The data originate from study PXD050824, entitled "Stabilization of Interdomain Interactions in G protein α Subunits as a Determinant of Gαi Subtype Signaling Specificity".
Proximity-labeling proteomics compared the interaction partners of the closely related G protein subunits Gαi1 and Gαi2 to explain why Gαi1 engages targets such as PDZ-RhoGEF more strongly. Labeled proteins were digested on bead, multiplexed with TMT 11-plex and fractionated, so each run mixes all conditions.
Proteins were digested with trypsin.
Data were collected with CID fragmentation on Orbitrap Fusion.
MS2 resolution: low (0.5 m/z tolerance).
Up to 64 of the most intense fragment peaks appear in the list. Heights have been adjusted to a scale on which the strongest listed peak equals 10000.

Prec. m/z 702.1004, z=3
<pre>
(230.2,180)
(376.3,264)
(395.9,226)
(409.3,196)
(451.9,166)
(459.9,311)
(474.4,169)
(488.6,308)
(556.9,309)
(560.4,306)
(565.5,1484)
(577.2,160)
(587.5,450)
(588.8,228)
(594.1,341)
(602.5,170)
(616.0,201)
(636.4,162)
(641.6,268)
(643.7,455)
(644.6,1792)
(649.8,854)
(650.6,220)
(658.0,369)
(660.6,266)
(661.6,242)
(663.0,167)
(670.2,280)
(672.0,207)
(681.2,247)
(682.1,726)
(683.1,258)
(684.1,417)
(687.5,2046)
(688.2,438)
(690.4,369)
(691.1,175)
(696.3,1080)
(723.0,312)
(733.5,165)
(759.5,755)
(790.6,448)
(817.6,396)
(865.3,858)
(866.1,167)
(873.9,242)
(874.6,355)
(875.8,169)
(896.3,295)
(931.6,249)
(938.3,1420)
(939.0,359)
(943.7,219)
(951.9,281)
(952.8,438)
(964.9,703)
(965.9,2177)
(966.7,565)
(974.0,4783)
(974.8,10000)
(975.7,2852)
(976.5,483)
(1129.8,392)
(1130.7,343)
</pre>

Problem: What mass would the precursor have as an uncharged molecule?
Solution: Computed: 2103.279 Da. Method: (m/z − 1.00728) × 3.

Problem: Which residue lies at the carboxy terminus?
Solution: Lysine [K].

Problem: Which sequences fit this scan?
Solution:
1. (tmt)-K(tmt)TEGTPNQGK(tmt)K(tmt) [0.99]

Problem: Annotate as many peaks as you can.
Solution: y(1) (376.3); y(4)^2 (459.9); b(5)^2 (488.6); y(6)^2 (565.5); b(1) (587.5); b(7)^2 (594.1); y(7)^2 (616.0); y(8)^2 (644.6); b(8)^2 (658.0); a(2) (660.6); p-H2O^3 (696.3); y(10)^2 (759.5); y(3) (790.6); b(3) (817.6); b(10)^2 (865.3); b(4) (874.6); b(4) iso1 (875.8); y(6) (1129.8); y(6) iso1 (1130.7)

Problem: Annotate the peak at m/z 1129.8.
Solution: m/z 1129.8 is assigned as y(6), that is, the last 6 residues (PNQGKK), charge 1+.

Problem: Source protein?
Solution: Ribosome-binding protein 1 (RRBP1, Q9P2E9), residues 231 to 241.

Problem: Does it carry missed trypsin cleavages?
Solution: 2; cleavage was missed after K1 and K10.

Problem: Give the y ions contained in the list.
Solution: y1, y3, y4, y6, y7, y8 and y10.